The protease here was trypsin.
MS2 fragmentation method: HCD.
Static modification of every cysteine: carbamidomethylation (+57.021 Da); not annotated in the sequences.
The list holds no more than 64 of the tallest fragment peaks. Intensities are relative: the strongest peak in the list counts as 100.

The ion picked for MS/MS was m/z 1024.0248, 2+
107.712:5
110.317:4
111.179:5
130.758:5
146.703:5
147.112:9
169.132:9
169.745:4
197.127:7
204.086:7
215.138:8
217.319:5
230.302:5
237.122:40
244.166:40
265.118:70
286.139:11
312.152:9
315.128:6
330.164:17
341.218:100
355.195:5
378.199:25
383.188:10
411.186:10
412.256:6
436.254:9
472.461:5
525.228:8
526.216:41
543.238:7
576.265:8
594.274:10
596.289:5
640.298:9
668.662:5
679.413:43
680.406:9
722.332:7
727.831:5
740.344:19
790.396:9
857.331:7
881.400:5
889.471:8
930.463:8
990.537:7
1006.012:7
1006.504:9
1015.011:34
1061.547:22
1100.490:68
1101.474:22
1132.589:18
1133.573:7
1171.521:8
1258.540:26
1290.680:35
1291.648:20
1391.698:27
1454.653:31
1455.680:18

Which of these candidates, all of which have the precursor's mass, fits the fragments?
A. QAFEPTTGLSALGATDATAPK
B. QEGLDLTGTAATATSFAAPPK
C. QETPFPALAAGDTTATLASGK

B

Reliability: firm, 99%
Identified fragments: y1 at 147.112, y2 at 244.166, internal GLD at 286.139, internal DLT-H2O at 312.152, b3 at 315.128, internal DLT at 330.164, y3 at 341.218, b4-NH3 at 411.186, y4 at 412.256, b5-H2O at 525.228, b5-NH3 at 526.216, b5 at 543.238, b7-NH3 at 740.344, y9 at 889.471, y10 at 990.537, p-H2O++ at 1015.011, y11 at 1061.547, y12 at 1132.589, y14 at 1290.680, y15 at 1391.698